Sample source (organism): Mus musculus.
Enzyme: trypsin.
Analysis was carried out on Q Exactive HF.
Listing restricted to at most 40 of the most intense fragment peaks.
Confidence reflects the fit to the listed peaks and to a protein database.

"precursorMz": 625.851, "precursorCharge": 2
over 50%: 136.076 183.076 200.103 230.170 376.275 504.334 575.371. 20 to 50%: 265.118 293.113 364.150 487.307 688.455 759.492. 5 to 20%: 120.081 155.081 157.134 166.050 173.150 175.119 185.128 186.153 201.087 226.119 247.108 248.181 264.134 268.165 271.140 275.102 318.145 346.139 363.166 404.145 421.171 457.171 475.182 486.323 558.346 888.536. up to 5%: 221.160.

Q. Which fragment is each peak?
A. 376.28 y1 +K(tmt), 504.33 y2 +Q, 575.37 y3 +A, 688.46 y4 +L, 759.49 y5 +A, 888.54 y6 +E, 200.10 b2 +AQ, 363.17 b3 +Y, 486.32 y2-18, 487.31 y2-17, 558.35 y3-17, 183.08 b2-17, 346.14 b3-17, 475.18 b4-17, 157.13 int(AL-28), 185.13 int(AL), 201.09 int(EA), 265.12 int(YE-28), 275.10 int(YE-18), 293.11 int(YE), 364.15 int(YEA), 421.17 int(QYE), 136.08 imm. Y, 230.17 tag ion

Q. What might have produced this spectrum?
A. AQYEALAQK(tmt)
Match probability: 0.99